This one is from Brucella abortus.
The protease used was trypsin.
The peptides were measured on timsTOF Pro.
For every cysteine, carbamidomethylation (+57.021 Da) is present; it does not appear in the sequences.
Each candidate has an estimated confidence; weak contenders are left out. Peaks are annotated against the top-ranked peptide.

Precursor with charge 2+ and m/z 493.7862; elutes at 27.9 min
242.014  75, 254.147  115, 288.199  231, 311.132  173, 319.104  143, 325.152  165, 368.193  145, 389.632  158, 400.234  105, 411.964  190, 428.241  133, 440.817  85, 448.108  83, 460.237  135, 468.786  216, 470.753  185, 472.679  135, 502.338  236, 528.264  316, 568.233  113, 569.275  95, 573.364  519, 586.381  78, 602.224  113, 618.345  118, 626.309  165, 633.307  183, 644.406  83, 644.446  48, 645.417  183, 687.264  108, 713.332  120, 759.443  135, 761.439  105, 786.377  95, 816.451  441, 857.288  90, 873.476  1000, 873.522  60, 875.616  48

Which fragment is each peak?
873.476,y9
573.364,y5
816.451,y8
502.338,y4
288.199,y2
325.152,b4-H2O
759.443,y7
428.241,y9-H2O^2+
644.406,y6

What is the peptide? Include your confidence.
#1 LGGDAATILR (99%)

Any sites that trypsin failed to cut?
No.

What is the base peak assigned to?
It is y9 at m/z 873.476: the last 9 residues (GGDAATILR), charge 1+.